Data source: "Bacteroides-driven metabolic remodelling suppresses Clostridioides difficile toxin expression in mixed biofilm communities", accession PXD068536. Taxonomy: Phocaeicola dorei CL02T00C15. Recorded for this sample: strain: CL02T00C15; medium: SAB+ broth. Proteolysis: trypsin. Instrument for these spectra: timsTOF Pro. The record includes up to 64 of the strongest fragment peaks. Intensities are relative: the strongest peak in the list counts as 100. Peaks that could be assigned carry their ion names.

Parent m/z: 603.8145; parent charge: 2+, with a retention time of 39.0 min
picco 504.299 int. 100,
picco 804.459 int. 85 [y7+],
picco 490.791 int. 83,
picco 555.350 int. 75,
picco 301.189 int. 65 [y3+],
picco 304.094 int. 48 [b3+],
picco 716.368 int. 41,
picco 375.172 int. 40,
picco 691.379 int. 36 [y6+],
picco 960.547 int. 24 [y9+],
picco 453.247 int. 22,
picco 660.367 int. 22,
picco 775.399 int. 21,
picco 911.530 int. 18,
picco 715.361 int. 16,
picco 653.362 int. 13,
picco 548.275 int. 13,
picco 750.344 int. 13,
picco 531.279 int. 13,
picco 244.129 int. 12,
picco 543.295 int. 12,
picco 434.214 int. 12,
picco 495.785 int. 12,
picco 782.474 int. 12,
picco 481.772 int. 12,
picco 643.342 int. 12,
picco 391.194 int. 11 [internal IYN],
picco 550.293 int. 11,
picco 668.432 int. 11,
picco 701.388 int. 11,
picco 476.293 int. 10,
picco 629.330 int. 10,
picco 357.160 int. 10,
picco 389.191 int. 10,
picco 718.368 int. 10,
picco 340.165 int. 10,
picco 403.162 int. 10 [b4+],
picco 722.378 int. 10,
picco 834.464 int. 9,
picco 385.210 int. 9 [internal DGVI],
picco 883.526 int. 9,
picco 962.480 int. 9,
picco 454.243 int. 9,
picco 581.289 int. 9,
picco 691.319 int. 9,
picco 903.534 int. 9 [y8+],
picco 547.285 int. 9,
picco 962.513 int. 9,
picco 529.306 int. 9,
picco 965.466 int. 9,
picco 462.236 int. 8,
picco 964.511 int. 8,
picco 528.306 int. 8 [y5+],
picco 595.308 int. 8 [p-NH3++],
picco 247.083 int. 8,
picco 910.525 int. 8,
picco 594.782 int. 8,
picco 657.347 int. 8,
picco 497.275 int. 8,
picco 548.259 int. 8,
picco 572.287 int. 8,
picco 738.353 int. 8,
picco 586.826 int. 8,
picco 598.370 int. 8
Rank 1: MDGVIYNIPGK (0.99)
Modifications: none | Elemental formula: C54H87N13O16S | Intensity explained: 27% | Precursor neutral mass: 1205.614 Da | Residues whose order the peaks leave open: M1-D2, N7-I8, P9-K11